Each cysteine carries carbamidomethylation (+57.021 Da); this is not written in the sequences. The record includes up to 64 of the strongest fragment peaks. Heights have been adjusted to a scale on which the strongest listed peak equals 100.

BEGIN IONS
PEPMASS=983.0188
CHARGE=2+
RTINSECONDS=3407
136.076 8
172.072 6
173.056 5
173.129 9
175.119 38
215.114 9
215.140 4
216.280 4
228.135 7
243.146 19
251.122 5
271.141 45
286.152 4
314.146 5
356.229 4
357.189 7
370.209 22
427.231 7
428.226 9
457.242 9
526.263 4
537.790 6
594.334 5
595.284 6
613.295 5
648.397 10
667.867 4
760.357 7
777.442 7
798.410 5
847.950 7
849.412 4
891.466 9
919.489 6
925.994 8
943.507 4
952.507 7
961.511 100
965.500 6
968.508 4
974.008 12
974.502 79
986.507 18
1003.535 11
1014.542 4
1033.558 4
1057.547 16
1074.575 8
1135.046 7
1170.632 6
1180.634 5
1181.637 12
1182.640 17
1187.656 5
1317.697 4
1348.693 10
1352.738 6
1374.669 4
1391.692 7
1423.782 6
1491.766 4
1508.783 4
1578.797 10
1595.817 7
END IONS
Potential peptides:
  (+43.01)-AGVVSSSFIAPEEFGLRR: 90%
Elemental formula: C87H137N25O27
Precursor mass error: +5.8 ppm
Cleavages seen: 12 of 17
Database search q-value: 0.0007
Species: Candidatus Nitrospira
Order not fixed by the main ion series: P11-E12, F14-R17
Ion assignments:
  172.072 b2
  175.119 y1
  243.146 a3
  271.141 b3
  370.209 b4
  457.242 b5
  526.263 b6-H2O
  537.790 y9 2+
  594.334 y10 2+
  613.295 b7-H2O
  648.397 y5
  667.867 y11 2+
  760.357 b8-H2O
  777.442 y6
  798.410 y14 2+
  847.950 y15 2+
  891.466 b9
  925.994 y17 2+
  974.008 p-H2O 2+
  974.502 p-NH3 2+
  986.507 y8-NH3
  1003.535 y8
  1057.547 y9-NH3
  1074.575 y9
  1170.632 y10-NH3
  1187.656 y10
  1317.697 y11-NH3
  1491.766 y13-NH3
  1508.783 y13
  1578.797 y14-NH3
  1595.817 y14

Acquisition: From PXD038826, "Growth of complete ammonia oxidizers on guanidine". The sample derives from Candidatus Nitrospira inopinata. Proteolysis was carried out with trypsin. Instrument: Q Exactive HF; fragmentation: HCD.